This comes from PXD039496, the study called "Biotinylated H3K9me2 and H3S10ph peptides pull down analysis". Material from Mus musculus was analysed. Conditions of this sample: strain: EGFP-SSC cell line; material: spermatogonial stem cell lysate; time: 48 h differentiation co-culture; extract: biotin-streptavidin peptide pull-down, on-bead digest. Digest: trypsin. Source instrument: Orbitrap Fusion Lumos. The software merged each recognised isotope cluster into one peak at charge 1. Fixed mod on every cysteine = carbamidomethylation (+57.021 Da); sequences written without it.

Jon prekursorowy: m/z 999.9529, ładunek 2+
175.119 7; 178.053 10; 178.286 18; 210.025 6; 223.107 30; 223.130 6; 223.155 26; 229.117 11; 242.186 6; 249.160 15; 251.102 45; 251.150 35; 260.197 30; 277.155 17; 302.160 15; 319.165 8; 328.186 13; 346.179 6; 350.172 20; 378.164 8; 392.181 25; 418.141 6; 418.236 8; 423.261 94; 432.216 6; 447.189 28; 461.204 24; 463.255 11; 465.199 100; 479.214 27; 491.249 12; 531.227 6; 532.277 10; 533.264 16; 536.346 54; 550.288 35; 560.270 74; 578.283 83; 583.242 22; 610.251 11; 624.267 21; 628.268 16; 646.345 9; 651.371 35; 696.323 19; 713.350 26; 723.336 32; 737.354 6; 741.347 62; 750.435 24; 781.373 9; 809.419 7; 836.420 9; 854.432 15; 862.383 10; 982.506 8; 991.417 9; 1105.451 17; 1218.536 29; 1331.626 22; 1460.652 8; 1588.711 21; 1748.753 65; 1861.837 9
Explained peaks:
ion	m/z
b9-H2O^2	560.270
y13	1748.753
b2	251.150
y9	1218.536
a2	223.155
y10	1331.626
y12	1588.711
y8	1105.451
y6	862.383
y7	991.417
y14	1861.837
b6	781.373
y11	1460.652
y1	175.119
internal CQE	418.141
y3	432.216
Rank 1: HLCQEIINEWDEQER (0.99)
Elemental formula: C84H127N25O30S
Precursor error: +0.6 ppm
Intensity explained: 24%
Bonds covered: 11 of 14
Protein's organism: Mus musculus